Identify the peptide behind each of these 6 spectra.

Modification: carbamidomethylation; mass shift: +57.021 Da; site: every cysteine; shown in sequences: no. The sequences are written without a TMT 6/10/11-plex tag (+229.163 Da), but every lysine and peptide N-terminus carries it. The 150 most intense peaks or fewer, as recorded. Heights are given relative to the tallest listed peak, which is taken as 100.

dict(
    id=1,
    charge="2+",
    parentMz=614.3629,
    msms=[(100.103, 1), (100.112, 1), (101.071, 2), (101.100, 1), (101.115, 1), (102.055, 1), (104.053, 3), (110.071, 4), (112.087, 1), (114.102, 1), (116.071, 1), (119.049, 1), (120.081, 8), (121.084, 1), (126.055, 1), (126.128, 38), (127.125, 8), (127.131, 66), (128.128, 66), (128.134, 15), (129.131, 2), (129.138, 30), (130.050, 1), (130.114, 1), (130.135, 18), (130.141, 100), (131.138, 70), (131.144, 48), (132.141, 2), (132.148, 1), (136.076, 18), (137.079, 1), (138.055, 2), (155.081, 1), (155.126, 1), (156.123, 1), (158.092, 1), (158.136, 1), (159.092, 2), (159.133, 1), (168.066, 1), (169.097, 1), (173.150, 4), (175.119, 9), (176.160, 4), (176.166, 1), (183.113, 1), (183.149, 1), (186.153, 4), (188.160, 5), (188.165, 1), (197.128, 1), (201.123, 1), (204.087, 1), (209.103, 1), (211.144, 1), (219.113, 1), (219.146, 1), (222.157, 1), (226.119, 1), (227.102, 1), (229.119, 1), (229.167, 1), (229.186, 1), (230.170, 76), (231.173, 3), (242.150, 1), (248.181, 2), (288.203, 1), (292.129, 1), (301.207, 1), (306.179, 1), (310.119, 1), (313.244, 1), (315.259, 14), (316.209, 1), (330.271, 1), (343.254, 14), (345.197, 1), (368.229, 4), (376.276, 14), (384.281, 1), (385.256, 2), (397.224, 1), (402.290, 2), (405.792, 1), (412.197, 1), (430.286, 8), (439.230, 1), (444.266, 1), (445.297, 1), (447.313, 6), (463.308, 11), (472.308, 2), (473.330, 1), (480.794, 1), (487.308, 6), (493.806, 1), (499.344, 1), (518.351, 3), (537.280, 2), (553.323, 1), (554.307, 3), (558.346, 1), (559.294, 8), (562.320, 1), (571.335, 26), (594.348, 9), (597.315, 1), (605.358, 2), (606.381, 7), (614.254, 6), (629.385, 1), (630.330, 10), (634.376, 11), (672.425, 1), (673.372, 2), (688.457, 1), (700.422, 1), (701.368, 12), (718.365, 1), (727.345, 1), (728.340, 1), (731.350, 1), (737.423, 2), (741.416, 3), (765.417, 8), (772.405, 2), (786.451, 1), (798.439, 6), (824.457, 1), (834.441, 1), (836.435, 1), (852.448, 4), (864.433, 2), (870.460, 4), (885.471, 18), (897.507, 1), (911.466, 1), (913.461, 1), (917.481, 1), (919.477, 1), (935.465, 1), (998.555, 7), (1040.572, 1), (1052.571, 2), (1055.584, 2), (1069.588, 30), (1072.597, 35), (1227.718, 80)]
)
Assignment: LSGFMSK, very high, 99%
What each peak is:
m/z 130.141: reporter ion
m/z 1227.718: p
m/z 230.170: cleaved tag
m/z 131.138: reporter ion
m/z 128.128: reporter ion
m/z 127.131: reporter ion
m/z 131.144: reporter ion
m/z 126.128: reporter ion
m/z 129.138: reporter ion
m/z 130.135: reporter ion
m/z 885.471: y6
m/z 128.134: reporter ion
m/z 376.276: y1
m/z 315.259: a1
m/z 343.254: b1
m/z 463.308: y2
m/z 634.376: b4
m/z 594.348: y3
m/z 127.125: reporter ion
m/z 120.081: imm. F
m/z 430.286: b2
m/z 765.417: b5
m/z 606.381: a4
m/z 798.439: y5
m/z 487.308: b3
m/z 852.448: b6
m/z 231.173: cleaved tag iso1
m/z 104.053: imm. M
m/z 741.416: y4
m/z 129.131: reporter ion
m/z 402.290: a2
m/z 737.423: a5
m/z 132.141: reporter ion iso1
m/z 605.358: p-H2O 2+
m/z 292.129: internal SGF
m/z 834.441: b6-H2O
m/z 445.297: y2-H2O
m/z 121.084: imm. F iso1
m/z 824.457: a6
m/z 132.148: reporter ion iso1

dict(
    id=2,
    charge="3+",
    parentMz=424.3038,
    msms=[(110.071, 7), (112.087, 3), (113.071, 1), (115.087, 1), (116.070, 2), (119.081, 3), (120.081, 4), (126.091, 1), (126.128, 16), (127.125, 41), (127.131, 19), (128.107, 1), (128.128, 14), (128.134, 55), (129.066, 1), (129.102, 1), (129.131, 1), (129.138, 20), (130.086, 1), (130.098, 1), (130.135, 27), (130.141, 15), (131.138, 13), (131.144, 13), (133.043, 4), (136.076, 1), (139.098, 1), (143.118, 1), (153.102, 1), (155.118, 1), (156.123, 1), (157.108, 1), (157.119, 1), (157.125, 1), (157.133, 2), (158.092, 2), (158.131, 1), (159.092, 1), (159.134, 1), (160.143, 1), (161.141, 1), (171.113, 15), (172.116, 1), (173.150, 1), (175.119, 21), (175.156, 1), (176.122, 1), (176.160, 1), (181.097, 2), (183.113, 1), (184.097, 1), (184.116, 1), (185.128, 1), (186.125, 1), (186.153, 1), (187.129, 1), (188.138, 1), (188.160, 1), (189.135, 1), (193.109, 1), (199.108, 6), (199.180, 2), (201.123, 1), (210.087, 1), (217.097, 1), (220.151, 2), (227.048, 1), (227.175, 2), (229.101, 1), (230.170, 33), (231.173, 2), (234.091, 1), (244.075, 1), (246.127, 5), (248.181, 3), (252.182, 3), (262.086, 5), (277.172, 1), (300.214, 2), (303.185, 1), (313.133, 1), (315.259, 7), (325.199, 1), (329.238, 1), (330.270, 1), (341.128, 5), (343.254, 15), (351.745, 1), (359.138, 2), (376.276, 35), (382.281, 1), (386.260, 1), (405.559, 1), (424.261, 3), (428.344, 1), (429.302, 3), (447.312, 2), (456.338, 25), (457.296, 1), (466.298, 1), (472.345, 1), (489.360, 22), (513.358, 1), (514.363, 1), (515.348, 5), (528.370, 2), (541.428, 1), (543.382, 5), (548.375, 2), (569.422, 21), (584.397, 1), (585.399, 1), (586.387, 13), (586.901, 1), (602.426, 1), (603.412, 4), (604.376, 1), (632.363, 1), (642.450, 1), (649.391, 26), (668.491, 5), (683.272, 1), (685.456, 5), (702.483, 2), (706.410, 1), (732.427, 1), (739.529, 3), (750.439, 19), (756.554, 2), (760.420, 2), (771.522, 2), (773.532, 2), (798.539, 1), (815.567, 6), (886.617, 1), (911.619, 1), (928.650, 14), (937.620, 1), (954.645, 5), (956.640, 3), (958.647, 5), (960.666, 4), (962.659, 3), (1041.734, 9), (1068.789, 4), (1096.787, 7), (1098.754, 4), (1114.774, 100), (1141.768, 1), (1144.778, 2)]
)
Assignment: ILLVAKR, very high, 99%
What each peak is:
m/z 128.134: reporter ion
m/z 127.125: reporter ion
m/z 230.170: cleaved tag
m/z 130.135: reporter ion
m/z 456.338: b2
m/z 175.119: y1
m/z 569.422: b3
m/z 129.138: reporter ion
m/z 127.131: reporter ion
m/z 126.128: reporter ion
m/z 343.254: b1
m/z 130.141: reporter ion
m/z 128.128: reporter ion
m/z 928.650: y6
m/z 131.144: reporter ion
m/z 131.138: reporter ion
m/z 586.387: y3-NH3
m/z 315.259: a1
m/z 1096.787: b6
m/z 815.567: y5
m/z 668.491: b4
m/z 685.456: y4-NH3
m/z 515.348: y2-NH3
m/z 1068.789: a6
m/z 603.412: y3
m/z 112.087: imm. R-NH3
m/z 739.529: b5
m/z 158.092: y1-NH3
m/z 702.483: y4
m/z 231.173: cleaved tag iso1
m/z 528.370: internal VAK
m/z 514.363: y2-H2O
m/z 798.539: y5-NH3
m/z 351.745: y4 2+
m/z 585.399: y3-H2O
m/z 176.122: y1 iso1
m/z 541.428: a3
m/z 911.619: y6-NH3
m/z 157.108: y1-H2O
m/z 129.131: reporter ion
m/z 428.344: a2

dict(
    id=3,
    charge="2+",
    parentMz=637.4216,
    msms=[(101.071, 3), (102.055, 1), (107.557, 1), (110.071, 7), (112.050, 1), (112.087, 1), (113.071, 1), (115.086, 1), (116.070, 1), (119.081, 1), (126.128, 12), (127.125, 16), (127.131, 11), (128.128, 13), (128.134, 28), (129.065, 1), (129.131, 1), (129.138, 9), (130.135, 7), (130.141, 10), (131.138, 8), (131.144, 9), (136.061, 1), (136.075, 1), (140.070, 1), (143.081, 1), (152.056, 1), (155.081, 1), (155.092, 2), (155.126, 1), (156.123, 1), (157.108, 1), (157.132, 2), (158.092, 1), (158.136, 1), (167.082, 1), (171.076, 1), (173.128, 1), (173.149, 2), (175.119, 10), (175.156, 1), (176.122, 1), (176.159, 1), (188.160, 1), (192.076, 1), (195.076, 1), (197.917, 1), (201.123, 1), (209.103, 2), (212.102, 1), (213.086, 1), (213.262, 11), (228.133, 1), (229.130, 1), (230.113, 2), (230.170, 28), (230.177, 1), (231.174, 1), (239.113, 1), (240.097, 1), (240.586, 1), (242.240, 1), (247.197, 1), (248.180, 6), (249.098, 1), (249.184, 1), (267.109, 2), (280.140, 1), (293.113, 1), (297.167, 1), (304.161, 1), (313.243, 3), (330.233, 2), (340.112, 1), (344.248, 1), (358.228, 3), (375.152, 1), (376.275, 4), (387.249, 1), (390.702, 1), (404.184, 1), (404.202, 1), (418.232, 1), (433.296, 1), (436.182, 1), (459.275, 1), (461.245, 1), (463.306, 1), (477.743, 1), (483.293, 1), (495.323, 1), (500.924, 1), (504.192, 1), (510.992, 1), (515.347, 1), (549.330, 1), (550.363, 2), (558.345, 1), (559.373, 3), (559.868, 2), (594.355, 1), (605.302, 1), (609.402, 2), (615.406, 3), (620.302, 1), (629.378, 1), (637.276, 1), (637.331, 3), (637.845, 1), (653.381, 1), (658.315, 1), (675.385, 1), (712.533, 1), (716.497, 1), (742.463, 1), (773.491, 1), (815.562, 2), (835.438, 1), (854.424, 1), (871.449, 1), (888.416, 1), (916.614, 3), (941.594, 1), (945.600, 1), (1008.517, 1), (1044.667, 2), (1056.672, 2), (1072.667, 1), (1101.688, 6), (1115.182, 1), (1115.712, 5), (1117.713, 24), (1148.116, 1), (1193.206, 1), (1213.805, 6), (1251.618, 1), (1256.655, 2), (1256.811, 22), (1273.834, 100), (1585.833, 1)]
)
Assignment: QTVALKR, high, 90%
What each peak is:
m/z 1273.834: p
m/z 230.170: cleaved tag
m/z 128.134: reporter ion
m/z 127.125: reporter ion
m/z 128.128: reporter ion
m/z 126.128: reporter ion
m/z 127.131: reporter ion
m/z 130.141: reporter ion
m/z 175.119: y1
m/z 131.144: reporter ion
m/z 129.138: reporter ion
m/z 131.138: reporter ion
m/z 130.135: reporter ion
m/z 358.228: b1
m/z 916.614: y6
m/z 101.071: imm. Q
m/z 330.233: a1
m/z 550.363: b6 2+
m/z 815.562: y5
m/z 129.131: reporter ion
m/z 716.497: y4
m/z 558.345: b3
m/z 158.092: y1-NH3
m/z 459.275: b2
m/z 112.087: imm. R-NH3
m/z 629.378: b4
m/z 231.174: cleaved tag iso1
m/z 157.108: y1-H2O
m/z 742.463: b5
m/z 515.347: y2-NH3
m/z 176.122: y1 iso1

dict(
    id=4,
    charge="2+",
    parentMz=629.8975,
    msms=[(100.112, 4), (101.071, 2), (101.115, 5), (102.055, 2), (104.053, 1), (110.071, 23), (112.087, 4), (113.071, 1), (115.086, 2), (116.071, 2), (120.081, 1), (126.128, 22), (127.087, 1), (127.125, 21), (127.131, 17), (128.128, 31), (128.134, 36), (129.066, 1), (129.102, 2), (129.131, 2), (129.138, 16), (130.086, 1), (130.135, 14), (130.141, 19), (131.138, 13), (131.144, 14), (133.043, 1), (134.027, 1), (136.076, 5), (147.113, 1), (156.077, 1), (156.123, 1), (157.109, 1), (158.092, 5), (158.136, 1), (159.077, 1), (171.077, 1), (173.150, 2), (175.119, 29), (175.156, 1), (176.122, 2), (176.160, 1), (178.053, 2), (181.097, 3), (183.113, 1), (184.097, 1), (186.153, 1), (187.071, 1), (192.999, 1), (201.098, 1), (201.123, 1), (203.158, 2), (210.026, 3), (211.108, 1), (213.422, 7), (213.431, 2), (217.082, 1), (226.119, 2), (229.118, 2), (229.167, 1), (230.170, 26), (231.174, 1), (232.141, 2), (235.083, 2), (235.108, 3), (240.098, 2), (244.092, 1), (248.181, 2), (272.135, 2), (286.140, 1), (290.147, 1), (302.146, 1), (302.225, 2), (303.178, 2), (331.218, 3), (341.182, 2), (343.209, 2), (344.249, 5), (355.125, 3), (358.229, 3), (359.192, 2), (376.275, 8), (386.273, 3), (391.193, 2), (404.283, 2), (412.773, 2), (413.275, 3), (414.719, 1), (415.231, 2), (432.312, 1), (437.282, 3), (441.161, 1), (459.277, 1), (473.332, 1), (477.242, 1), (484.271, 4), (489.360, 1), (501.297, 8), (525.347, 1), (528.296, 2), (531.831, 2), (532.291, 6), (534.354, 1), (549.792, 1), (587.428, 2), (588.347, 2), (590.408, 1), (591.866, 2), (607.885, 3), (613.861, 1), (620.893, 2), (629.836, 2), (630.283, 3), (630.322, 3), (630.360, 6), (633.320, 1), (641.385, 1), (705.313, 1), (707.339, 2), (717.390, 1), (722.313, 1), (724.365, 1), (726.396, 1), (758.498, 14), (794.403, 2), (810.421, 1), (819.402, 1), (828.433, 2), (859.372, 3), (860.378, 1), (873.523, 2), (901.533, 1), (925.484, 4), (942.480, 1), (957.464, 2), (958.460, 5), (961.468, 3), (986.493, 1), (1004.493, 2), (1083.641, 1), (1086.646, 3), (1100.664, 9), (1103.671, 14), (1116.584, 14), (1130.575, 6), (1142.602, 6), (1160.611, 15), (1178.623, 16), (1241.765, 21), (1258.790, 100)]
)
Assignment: RDPATLK, high, 90%
What each peak is:
m/z 1258.790: p
m/z 128.134: reporter ion
m/z 128.128: reporter ion
m/z 230.170: cleaved tag
m/z 126.128: reporter ion
m/z 127.125: reporter ion
m/z 130.141: reporter ion
m/z 127.131: reporter ion
m/z 129.138: reporter ion
m/z 130.135: reporter ion
m/z 131.144: reporter ion
m/z 758.498: y5
m/z 131.138: reporter ion
m/z 501.297: b2
m/z 376.275: y1
m/z 112.087: imm. R-NH3
m/z 484.271: b2-NH3
m/z 386.273: b1
m/z 129.131: reporter ion
m/z 620.893: p-H2O 2+
m/z 873.523: y6
m/z 590.408: y3
m/z 231.174: cleaved tag iso1
m/z 489.360: y2

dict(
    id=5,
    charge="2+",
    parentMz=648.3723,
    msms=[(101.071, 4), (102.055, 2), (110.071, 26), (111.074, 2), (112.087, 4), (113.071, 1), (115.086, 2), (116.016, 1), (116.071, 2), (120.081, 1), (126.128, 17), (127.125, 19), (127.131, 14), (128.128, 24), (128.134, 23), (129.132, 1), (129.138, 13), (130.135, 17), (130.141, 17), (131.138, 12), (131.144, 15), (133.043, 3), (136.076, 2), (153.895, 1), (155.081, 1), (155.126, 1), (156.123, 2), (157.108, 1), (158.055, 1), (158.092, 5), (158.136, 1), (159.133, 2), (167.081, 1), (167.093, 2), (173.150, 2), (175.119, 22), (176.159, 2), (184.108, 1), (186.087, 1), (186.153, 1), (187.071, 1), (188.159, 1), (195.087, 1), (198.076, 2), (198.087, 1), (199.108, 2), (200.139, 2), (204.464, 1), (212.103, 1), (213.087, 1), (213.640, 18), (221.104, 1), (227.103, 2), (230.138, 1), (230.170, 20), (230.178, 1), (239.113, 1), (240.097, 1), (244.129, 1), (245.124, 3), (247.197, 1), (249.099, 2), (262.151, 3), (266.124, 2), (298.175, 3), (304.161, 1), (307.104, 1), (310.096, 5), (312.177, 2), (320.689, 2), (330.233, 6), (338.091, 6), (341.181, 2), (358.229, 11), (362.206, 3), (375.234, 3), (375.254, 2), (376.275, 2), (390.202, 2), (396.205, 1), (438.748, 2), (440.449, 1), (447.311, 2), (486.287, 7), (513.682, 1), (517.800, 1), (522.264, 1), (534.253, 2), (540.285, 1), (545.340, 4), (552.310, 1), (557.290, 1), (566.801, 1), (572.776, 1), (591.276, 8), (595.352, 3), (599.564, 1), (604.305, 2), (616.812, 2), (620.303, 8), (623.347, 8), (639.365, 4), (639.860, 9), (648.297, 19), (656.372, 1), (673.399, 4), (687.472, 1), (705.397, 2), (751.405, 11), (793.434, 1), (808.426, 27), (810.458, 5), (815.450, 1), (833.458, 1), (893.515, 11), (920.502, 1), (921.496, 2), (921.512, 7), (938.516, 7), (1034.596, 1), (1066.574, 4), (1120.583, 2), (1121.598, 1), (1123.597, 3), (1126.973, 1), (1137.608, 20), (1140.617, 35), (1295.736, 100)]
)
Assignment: QQHQGILSR, very high, 99%
What each peak is:
m/z 1295.736: p
m/z 808.426: b5
m/z 110.071: imm. H
m/z 128.128: reporter ion
m/z 128.134: reporter ion
m/z 175.119: y1
m/z 230.170: cleaved tag
m/z 127.125: reporter ion
m/z 126.128: reporter ion
m/z 130.135: reporter ion
m/z 130.141: reporter ion
m/z 131.144: reporter ion
m/z 127.131: reporter ion
m/z 129.138: reporter ion
m/z 131.138: reporter ion
m/z 893.515: a6
m/z 358.229: b1
m/z 751.405: b4
m/z 639.860: p-NH3 2+
m/z 623.347: b3
m/z 921.512: b6
m/z 938.516: y8
m/z 486.287: b2
m/z 330.233: a1
m/z 810.458: y7
m/z 158.092: y1-NH3
m/z 673.399: y6
m/z 101.071: imm. Q
m/z 639.365: p-H2O 2+
m/z 112.087: imm. R-NH3
m/z 545.340: y5
m/z 262.151: y2
m/z 245.124: y2-NH3
m/z 375.234: y3
m/z 595.352: a3
m/z 921.496: y8-NH3
m/z 111.074: imm. H iso1
m/z 920.502: y8-H2O
m/z 129.132: reporter ion
m/z 396.205: b5-NH3 2+
m/z 517.800: b7 2+
m/z 793.434: y7-NH3
m/z 656.372: y6-NH3
m/z 552.310: b8-H2O 2+
m/z 157.108: y1-H2O
m/z 1034.596: b7

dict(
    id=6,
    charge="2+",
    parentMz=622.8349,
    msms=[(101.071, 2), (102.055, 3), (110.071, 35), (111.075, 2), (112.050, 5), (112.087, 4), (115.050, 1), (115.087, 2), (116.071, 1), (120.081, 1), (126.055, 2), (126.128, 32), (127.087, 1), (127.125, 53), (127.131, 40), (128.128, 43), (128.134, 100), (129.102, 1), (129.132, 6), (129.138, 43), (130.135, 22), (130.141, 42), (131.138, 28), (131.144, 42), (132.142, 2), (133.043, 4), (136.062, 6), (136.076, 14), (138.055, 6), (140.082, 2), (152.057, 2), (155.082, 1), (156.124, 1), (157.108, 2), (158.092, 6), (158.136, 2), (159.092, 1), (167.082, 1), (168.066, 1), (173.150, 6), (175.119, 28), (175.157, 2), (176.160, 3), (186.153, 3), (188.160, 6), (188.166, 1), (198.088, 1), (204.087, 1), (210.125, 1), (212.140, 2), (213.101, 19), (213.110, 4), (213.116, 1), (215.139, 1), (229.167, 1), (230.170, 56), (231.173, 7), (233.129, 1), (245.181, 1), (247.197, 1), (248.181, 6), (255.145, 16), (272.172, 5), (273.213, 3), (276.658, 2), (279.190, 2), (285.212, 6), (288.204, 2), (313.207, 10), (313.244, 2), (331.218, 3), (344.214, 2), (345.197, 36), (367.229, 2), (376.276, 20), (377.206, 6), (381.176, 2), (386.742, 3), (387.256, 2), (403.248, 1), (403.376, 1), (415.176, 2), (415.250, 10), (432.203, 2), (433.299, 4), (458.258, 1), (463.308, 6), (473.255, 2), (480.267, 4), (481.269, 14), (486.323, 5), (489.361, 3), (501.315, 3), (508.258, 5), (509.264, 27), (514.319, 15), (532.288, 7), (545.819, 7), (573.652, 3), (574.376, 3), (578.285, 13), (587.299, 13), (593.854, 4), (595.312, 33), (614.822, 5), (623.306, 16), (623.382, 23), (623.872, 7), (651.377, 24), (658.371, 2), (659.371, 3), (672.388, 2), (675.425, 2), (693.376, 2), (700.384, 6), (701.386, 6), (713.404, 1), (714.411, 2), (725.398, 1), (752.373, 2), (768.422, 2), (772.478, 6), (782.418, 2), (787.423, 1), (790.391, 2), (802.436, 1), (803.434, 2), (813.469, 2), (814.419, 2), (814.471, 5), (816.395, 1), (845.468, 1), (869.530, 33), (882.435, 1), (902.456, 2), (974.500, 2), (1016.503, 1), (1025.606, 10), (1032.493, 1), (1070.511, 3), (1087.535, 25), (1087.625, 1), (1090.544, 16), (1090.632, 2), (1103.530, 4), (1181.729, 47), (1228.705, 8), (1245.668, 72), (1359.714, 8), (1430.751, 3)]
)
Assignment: NNELICPR, high, 90%
What each peak is:
m/z 128.134: reporter ion
m/z 230.170: cleaved tag
m/z 127.125: reporter ion
m/z 129.138: reporter ion
m/z 128.128: reporter ion
m/z 131.144: reporter ion
m/z 130.141: reporter ion
m/z 127.131: reporter ion
m/z 126.128: reporter ion
m/z 175.119: y1
m/z 131.138: reporter ion
m/z 130.135: reporter ion
m/z 255.145: y2-NH3
m/z 587.299: b3
m/z 231.173: cleaved tag iso1
m/z 158.092: y1-NH3
m/z 700.384: b4
m/z 129.132: reporter ion
m/z 272.172: y2
m/z 112.087: imm. R-NH3
m/z 133.043: imm. C(cam)
m/z 102.055: imm. E
m/z 415.176: y3-NH3
m/z 132.142: reporter ion iso1
m/z 672.388: a4
m/z 157.108: y1-H2O
m/z 658.371: y5
m/z 432.203: y3
m/z 813.469: b5
m/z 344.214: b1
m/z 458.258: b2

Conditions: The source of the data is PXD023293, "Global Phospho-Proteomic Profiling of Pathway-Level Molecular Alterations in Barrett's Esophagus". The specimen is from Homo sapiens. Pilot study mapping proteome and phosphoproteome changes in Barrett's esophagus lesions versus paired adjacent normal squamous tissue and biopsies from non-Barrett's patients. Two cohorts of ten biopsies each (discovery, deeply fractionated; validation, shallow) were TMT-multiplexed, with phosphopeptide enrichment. Digestion enzyme: trypsin. The measurements were made on Q Exactive HF-X. Processing: isotope clusters collapsed and converted to charge 1; other peaks left as measured.